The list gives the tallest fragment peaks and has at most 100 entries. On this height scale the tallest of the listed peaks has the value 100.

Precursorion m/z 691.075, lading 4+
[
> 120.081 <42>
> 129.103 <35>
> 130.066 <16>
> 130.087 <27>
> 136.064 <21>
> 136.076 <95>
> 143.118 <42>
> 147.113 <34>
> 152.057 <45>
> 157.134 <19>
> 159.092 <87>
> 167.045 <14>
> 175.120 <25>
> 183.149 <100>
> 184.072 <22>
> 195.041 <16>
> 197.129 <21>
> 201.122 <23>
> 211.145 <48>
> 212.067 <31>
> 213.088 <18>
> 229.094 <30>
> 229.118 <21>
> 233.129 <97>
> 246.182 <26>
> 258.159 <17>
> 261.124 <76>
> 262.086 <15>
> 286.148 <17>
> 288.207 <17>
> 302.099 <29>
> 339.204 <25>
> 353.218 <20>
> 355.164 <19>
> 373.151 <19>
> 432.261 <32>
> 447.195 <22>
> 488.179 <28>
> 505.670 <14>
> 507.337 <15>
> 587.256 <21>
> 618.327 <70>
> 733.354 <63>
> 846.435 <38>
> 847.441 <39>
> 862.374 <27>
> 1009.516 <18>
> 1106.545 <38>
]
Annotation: imm F 120.081 | y1-H2O 129.103 | y1-NH3 130.087 | imm Y 136.076 | y1 147.113 | imm W 159.092 | b2-NH3 212.067 | b2 229.094 | y2 246.182 | internal-DGE 302.099 | internal-PIQ 339.204 | internal-GEW 373.151 | y3 432.261 | internal-DGEW 488.179 | y5 618.327 | y6 733.354 | y7 846.435 | y7+i 847.441 | y9 1106.545
Best candidate: NNDTEHDFTKDPIQPYIDGEWVK (90%)
Modified residues: none
Calculated monoisotopic mass: 2760.2667 Da
Species: Proteus mirabilis
Precursor neutral mass: 2760.271 Da

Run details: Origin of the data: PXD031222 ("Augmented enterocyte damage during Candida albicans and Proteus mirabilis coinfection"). Species listed for the study: Candida albicans and Proteus mirabilis HI4320. Experimental condition: strain: HI4320; medium: KBM cell culture medium; treatment: none (unconditioned medium); time: 5 h. The protein sample was treated with trypsin for digestion. Instrument: Q Exactive HF.